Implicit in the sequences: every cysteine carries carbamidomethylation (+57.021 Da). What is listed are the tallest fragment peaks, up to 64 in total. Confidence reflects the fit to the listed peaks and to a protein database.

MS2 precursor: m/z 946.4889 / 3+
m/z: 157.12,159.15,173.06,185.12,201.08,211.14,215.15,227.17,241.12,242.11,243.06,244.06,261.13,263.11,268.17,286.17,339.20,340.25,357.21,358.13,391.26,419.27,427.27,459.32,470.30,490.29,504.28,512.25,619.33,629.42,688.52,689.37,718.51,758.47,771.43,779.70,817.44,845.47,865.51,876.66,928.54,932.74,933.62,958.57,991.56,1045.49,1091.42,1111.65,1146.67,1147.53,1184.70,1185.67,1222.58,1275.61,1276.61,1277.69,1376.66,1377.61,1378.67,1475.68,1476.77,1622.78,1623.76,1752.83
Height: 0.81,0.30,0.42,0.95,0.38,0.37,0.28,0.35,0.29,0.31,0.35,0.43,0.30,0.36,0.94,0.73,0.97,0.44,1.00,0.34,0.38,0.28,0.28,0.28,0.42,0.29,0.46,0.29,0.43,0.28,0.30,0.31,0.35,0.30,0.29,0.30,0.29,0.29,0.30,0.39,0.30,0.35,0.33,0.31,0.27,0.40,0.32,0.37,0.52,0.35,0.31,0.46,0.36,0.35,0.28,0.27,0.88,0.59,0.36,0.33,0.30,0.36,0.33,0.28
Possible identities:
1) AITAIFDQLLEFVTEGSHFVEATYK[Label:13C(6)15N(2)] (99%)
Mods: a heavy SILAC label on K25 | Theoretical neutral mass: 2836.4415 Da | Precursor error: +1.2 ppm | Matched intensity: 51% | Backbone bonds with an ion: 16 of 24 | Protein's organism: Homo sapiens | Order not shown by the fragments: A1-I2, F6-L9, G16-H18, T23-K25
Labelled peaks:
357.21	b4
339.20	b4-H2O
185.12	b2
268.17	b3-H2O
1376.66	y12
157.12	a2
286.17	b3
1377.61	y12 isotope
1146.67	y10
619.33	y5
470.30	b5
876.66	y15++
1622.78	y14
718.51	y6
932.74	y16++
1147.53	y10 isotope
1275.61	y11
358.13	b4 isotope
1475.68	y13
1623.76	y14 isotope
1184.70	y20++
1476.77	y13 isotope
865.51	y7
845.47	y22-H2O+++
490.29	y4
419.27	y3

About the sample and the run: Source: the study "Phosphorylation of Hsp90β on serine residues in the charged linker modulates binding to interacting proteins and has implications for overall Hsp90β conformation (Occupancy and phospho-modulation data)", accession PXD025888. Taxonomy: Homo sapiens. Data were collected on Orbitrap Fusion. Fragment tolerance: 0.5 m/z.